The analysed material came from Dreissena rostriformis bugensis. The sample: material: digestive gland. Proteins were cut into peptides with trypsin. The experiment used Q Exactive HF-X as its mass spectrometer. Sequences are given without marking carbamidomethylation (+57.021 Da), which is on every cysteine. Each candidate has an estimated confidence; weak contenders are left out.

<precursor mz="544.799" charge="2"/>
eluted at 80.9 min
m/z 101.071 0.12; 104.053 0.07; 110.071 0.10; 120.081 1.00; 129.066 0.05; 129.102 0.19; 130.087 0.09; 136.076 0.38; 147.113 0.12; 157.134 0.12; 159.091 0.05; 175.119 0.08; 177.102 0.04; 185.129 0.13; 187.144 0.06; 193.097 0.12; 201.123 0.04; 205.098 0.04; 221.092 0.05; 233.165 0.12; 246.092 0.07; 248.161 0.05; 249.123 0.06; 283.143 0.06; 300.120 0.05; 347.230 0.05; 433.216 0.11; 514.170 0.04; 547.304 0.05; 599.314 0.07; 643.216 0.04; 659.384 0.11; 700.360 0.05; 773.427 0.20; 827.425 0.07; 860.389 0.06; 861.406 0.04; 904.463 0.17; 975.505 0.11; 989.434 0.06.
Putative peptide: IAMNILNSGR [near certain, 99%]
Modifications: none
Molecular formula: C45H81N15O14S
Monoisotopic mass: 1087.5808 Da
Explained intensity: 25%
Bonds covered: 6 of 9
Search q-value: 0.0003
Source protein: Acyl-CoA dehydrogenase (DPMN_117821, A0A9D4GGF1)
Protein positions: 245-254
Neutral mass: 1087.583 Da
Identified fragments:
175.119  y1
433.216  y4
659.384  y6
773.427  y7
904.463  y8
975.505  y9
185.129  b2
157.134  a2
104.053  immonium M